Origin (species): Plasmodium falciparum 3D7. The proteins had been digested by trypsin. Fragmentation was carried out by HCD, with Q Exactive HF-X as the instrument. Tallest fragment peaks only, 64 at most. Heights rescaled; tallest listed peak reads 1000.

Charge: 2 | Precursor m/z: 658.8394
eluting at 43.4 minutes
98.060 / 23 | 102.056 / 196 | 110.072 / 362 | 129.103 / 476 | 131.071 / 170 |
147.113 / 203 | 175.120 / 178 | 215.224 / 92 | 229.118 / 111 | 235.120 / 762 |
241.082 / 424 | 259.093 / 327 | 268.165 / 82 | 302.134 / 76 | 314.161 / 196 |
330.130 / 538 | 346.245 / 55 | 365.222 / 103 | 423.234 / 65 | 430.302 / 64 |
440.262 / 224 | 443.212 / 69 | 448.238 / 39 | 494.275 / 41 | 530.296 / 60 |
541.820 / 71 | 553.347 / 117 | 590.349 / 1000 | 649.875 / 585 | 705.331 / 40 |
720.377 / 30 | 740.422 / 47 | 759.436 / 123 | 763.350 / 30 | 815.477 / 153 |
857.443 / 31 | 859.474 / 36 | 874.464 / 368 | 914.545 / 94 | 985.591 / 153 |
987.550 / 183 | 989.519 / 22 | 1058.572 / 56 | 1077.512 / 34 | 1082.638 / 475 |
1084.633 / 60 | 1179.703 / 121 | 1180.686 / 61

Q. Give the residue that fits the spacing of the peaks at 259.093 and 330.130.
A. The step is 71.037; alanine (A) has residue mass 71.037 and matches it.

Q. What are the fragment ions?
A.
102.056,a1
129.103,y1-H2O
147.113,y1
241.082,b2-H2O
259.093,b2
302.134,a3
330.130,b3
346.245,y3
443.212,b4
494.275,y9²⁺
759.436,y7
857.443,y8-NH3
874.464,y8
987.550,y9
1058.572,y10

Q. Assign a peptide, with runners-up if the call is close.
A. (+42.01)-SEALDIDNAKAK 99%
Probable co-eluting peptide: HPPAVYVLPPAR, charge 2, m/z 658.88; its peaks: y1 175.120, b2 235.120, y4 440.262, y5 553.347, y7 815.477, y8 914.545, y10 1082.638